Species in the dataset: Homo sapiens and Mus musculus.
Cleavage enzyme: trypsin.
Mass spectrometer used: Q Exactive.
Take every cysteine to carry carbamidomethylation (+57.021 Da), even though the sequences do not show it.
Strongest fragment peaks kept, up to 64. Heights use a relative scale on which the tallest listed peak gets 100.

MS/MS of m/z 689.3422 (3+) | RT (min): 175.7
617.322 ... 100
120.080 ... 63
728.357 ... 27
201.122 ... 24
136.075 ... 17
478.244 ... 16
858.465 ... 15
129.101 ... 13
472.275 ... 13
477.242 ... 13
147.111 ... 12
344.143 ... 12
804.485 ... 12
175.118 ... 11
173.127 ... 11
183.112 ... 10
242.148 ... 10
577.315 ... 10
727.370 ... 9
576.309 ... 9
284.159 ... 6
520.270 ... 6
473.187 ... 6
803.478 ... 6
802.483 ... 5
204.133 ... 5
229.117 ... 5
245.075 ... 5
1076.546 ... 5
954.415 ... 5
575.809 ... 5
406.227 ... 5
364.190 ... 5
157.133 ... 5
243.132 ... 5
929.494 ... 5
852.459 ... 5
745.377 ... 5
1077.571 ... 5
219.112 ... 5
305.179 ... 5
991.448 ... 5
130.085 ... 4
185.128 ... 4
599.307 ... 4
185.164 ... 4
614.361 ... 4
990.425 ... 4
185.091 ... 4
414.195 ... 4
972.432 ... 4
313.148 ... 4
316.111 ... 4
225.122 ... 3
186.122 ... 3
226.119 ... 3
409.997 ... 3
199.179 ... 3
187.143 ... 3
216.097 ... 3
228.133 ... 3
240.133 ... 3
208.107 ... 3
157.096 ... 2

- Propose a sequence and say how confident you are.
  VTTMDAELEFAIQPNTTGK
Est. probability: 0.99

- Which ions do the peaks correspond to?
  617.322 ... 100 [y6]
120.080 ... 63 [immonium F]
728.357 ... 27 [y7-NH3]
201.122 ... 24 [b2]
136.075 ... 17 [?]
478.244 ... 16 [?]
858.465 ... 15 [y8]
129.101 ... 13 [y1-H2O]
472.275 ... 13 [?]
477.242 ... 13 [?]
147.111 ... 12 [y1]
344.143 ... 12 [?]
804.485 ... 12 [?]
175.118 ... 11 [?]
173.127 ... 11 [a2]
183.112 ... 10 [b2-H2O]
242.148 ... 10 [internal IQ]
577.315 ... 10 [?]
727.370 ... 9 [y7-H2O]
576.309 ... 9 [?]
284.159 ... 6 [b3-H2O]
520.270 ... 6 [y5]
473.187 ... 6 [?]
803.478 ... 6 [?]
802.483 ... 5 [?]
204.133 ... 5 [y2]
229.117 ... 5 [?]
245.075 ... 5 [?]
1076.546 ... 5 [?]
954.415 ... 5 [?]
575.809 ... 5 [?]
406.227 ... 5 [y4]
364.190 ... 5 [y7-H2O^2]
157.133 ... 5 [internal AI-CO]
243.132 ... 5 [internal EL]
929.494 ... 5 [y9]
852.459 ... 5 [?]
745.377 ... 5 [y7]
1077.571 ... 5 [?]
219.112 ... 5 [internal FA]
305.179 ... 5 [y3]
991.448 ... 5 [?]
130.085 ... 4 [y1-NH3]
185.128 ... 4 [internal AI]
599.307 ... 4 [y6-H2O]
185.164 ... 4 [?]
614.361 ... 4 [?]
990.425 ... 4 [b9]
185.091 ... 4 [?]
414.195 ... 4 [internal PNTT]
972.432 ... 4 [b9-H2O]
313.148 ... 4 [internal PNT]
316.111 ... 4 [internal DAE]
225.122 ... 3 [internal EL-H2O]
186.122 ... 3 [y2-H2O]
226.119 ... 3 [internal QP]
409.997 ... 3 [?]
199.179 ... 3 [?]
187.143 ... 3 [?]
216.097 ... 3 [internal NT]
228.133 ... 3 [?]
240.133 ... 3 [?]
208.107 ... 3 [?]
157.096 ... 2 [?]

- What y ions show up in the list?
  y1, y2, y3, y4, y5, y6, y7, y8 and y9.

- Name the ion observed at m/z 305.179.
  The ion y3 accounts for m/z 305.179: the last 3 residues (TGK), charge 1+.

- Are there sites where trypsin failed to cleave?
  It has none.